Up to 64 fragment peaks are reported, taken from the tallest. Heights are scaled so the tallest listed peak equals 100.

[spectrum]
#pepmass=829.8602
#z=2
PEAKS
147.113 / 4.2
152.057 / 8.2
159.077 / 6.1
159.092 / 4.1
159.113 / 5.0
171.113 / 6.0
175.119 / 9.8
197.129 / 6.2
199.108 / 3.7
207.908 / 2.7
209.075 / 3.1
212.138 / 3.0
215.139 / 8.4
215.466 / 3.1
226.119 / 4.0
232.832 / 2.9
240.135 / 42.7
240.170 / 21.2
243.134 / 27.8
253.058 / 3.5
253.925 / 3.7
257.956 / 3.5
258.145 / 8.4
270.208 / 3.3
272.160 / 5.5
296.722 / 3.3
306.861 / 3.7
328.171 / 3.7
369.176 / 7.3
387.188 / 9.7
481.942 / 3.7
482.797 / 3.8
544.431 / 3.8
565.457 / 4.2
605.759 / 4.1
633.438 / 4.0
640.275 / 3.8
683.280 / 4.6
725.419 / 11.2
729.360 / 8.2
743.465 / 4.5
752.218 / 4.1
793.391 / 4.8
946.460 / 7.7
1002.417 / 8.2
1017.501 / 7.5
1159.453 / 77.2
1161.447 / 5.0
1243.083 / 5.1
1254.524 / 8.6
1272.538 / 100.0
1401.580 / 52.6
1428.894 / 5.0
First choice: SLGEGGYQYEM[Oxidation]GSHK
Estimated confidence: about even
Fragment matches: 1272.538 y11 | 1401.580 y12 | 240.135 b3-H2O | 387.188 b4 | 1254.524 y11-H2O | 258.145 b3 | 369.176 b4-H2O | 171.113 int LG | 147.113 y1

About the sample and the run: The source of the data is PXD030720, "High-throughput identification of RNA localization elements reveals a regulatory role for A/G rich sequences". Taxonomy: Mus musculus. Experimental condition: material: RNA pull-down eluate from differentiated neuronal cell lysate; extract: desthiobiotinylated RNA affinity purification. Digestion of the proteins employed trypsin. Data were collected on Q Exactive HF. These are deconvoluted peaks, so an ion of higher charge, the precursor included, can appear at its 1+ m/z.